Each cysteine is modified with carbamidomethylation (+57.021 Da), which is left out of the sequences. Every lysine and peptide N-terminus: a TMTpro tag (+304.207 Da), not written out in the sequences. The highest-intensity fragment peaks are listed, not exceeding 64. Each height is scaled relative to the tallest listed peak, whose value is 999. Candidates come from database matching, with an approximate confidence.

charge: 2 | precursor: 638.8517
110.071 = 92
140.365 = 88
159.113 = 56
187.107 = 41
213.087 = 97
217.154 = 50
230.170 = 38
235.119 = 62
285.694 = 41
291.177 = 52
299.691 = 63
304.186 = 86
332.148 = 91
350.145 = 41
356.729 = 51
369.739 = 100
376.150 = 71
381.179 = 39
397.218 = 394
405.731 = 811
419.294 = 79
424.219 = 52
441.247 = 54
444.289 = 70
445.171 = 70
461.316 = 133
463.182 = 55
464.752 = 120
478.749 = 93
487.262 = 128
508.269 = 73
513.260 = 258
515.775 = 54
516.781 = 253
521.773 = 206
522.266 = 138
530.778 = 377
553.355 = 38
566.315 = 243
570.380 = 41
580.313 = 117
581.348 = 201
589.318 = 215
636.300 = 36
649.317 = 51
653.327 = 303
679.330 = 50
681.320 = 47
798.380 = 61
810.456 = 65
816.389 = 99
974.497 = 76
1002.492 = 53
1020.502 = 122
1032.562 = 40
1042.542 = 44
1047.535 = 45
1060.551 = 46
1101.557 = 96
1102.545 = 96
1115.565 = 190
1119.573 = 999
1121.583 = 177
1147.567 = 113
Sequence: RHPDYSVV 0.98
PTMs: only the fixed ones | Calculated mass: 1275.6896 Da | Precursor error: -0.6 ppm | Share of listed intensity explained: 41% | Backbone bonds with an ion: 6 of 7 | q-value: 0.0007 | From protein: Albumin (ALB, P02768) | Termini: one end was not made by the enzyme | Order not shown by the fragments: P3-D4
Interpreted peaks: y2 217.154, y3 304.186, y6 679.330, y7 816.389, b1 461.316, b4 810.456, b4(2+) 405.731, b5(2+) 487.262, b6 1060.551, b6(2+) 530.778, b7(2+) 580.313, y7-H2O 798.380, b2-NH3 581.348, b4-NH3(2+) 397.218, b5-NH3(2+) 478.749, b6-H2O 1042.542, b6-H2O(2+) 521.773, b6-NH3(2+) 522.266, a2 570.380, int HPD 350.145, int PDY 376.150, int PDYS 463.182, immonium H 110.071

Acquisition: Source species: Homo sapiens. Sample details: run type: fraction series; material: spinal cord tissue; extract: high-pH reversed-phase peptide fraction; fraction: 60. Proteins were subjected to digestion with trypsin. Measured on Orbitrap Astral (HCD).